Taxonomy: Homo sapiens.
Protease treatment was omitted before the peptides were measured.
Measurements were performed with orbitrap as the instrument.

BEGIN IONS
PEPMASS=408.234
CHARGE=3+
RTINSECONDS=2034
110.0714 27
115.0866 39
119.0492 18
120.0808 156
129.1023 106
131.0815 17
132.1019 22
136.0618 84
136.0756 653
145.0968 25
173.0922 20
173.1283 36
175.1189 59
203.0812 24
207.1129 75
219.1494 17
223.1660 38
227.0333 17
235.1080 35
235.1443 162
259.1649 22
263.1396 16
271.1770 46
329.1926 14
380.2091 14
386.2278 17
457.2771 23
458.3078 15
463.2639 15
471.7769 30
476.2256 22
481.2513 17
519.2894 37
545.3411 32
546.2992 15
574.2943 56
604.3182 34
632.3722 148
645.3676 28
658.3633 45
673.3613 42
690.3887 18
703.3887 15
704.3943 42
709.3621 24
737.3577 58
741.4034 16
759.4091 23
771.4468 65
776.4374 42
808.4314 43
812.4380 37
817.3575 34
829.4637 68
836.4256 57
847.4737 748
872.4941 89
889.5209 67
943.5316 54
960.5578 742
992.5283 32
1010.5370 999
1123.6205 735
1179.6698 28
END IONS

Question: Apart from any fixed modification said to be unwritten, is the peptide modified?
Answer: Modifications to report: none.

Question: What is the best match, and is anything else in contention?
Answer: VYATRSSAVRL [high]

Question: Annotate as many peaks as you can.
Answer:
y1+ 132.1019
imm Y 136.0756
int(AT-CO) 145.0968
int(AT) 173.0922
int(YA-CO) 207.1129
int(YA) 235.1080
a2+ 235.1443
b2+ 263.1396
y2-NH3+ 271.1770
int(ATR) 329.1926
y7-NH3++ 386.2278
y4+ 458.3078
y9-H2O++ 471.7769
y5+ 545.3411
b10++ 546.2992
b5-NH3+ 574.2943
y6+ 632.3722
y7-NH3+ 771.4468
a8+ 808.4314
b8+ 836.4256
y8-NH3+ 872.4941
y8+ 889.5209
y9-NH3+ 943.5316
y9+ 960.5578
y10+ 1123.6205

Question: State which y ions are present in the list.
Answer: y1, y4, y5, y6, y8, y9 and y10.